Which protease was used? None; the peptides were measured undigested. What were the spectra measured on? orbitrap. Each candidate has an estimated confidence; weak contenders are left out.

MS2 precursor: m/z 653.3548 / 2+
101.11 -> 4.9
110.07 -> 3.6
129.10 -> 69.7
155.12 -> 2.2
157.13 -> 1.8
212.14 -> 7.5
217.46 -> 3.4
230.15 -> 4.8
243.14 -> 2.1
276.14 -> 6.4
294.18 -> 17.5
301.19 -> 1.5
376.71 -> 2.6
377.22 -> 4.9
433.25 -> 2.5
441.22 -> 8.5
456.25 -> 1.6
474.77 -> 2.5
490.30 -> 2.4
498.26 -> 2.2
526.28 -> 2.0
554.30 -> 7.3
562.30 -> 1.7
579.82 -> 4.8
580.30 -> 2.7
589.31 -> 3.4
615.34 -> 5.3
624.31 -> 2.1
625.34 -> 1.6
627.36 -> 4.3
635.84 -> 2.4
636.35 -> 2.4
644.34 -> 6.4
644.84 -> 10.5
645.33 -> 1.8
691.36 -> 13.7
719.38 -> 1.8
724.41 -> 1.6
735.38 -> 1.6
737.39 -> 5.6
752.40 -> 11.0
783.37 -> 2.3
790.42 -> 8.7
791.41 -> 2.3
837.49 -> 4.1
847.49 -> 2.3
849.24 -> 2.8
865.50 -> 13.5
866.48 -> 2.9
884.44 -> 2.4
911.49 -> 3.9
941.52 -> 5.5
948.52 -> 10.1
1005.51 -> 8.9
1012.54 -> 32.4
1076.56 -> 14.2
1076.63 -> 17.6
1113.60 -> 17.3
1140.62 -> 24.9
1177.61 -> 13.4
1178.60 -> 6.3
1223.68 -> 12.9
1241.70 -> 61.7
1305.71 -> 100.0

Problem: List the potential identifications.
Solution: KTASQVHLM[+15.9949]KF
Confidence: 99%

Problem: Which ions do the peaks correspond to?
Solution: parent (1305.71) | b9 (1012.54) | b10 (1140.62) | b10-CH4SO (1076.63) | y2 (294.18) | y10-CH4SO (1113.60) | y9 (1076.56) | y5 (691.36) | b8 (865.50) | y10 (1177.61) | b7 (752.40) | parent-NH3 2+ (644.84) | b9-CH4SO (948.52) | y8 (1005.51) | y6 (790.42) | y3 (441.22) | b2-H2O (212.14) | y4 (554.30) | parent-H2O 2+ (644.34) | y8-CH4SO (941.52) | b6 (615.34) | a1 (101.11) | b2 (230.15) | y5-CH4SO (627.36) | a8 (837.49) | H immonium (110.07) | y10 2+ (589.31) | y10-H2O 2+ (580.30) | b7 2+ (376.71) | b8 2+ (433.25) | y4-CH4SO (490.30) | b8-H2O (847.49) | b5-H2O (498.26) | int. HLM[+15.9949]K (526.28) | b10-NH3 2+ (562.30) | b7-NH3 (735.38) | a7 (724.41) | b3 (301.19)

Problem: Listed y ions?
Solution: y2, y3, y4, y5, y6, y8, y9 and y10.